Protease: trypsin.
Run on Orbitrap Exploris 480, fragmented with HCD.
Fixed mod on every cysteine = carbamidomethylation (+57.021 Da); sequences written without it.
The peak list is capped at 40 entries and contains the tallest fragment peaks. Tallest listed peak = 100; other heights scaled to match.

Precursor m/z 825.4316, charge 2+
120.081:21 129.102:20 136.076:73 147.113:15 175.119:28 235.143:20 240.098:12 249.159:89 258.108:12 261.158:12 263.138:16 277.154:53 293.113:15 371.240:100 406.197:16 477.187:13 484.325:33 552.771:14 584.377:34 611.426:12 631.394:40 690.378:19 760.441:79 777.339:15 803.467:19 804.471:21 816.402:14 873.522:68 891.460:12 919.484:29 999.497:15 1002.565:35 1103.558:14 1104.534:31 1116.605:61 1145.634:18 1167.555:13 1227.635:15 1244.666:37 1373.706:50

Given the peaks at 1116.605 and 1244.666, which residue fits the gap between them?
Delta = 128.061; match: glutamine (Q) (residue mass 128.059).

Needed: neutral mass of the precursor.
Evaluating 2 × (m/z − 1.00728) gives 1648.849 Da.

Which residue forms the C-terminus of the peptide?
R, that is, arginine.

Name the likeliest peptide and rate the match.
IYEQNEIEFLPVR
Certainty: confident

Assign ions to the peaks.
120.081 [immonium F], 136.076 [immonium Y], 175.119 [y1], 240.098 [int EQ-H2O], 249.159 [a2], 258.108 [int EQ], 261.158 [int FL], 277.154 [b2], 293.113 [int YE], 371.240 [y3], 406.197 [b3], 484.325 [y4], 631.394 [y5], 760.441 [y6], 777.339 [b6], 873.522 [y7], 1002.565 [y8], 1116.605 [y9], 1227.635 [y10-NH3], 1244.666 [y10], 1373.706 [y11]

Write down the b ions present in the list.
b2, b3 and b6.

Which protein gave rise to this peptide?
Glutamine synthetase (BatF92_22060, A0A679H799, Bacteroides thetaiotaomicron), residues 216 to 228; number of other genes with the same peptide: 11.

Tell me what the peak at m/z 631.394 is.
The peak at m/z 631.394 comes from y5, that is, the last 5 residues (FLPVR), charge 1+.

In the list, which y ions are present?
y1, y3, y4, y5, y6, y7, y8, y9, y10 and y11.